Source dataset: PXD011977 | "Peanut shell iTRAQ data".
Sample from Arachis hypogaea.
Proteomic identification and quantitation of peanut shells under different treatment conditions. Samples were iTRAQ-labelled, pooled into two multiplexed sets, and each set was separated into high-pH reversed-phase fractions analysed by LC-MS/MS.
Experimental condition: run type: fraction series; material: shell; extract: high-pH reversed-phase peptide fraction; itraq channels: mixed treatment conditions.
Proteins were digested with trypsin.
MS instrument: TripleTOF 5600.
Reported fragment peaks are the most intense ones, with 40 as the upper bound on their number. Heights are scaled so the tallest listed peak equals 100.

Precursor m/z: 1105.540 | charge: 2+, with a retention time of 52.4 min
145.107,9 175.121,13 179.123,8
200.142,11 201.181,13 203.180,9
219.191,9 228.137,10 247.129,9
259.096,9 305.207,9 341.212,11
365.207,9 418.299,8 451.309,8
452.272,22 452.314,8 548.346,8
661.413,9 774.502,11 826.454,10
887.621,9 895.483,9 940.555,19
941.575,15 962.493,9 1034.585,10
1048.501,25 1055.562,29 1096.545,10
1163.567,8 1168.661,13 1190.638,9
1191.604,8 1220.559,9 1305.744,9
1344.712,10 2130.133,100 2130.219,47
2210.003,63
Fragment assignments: 175.121: y1; 1048.501: y10; 1220.559: y12; 452.272: b1; 1096.545: parent-H2O++
Sequence: [+304.2054]-FVEFYGDGMGELSLADR
Probability correct: 90%
Modified residues: an iTRAQ 8-plex tag on the N-terminus
Bond coverage: 4 of 16
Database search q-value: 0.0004
Residues whose order the peaks leave open: V2-Y5, G6-D7, G8-D16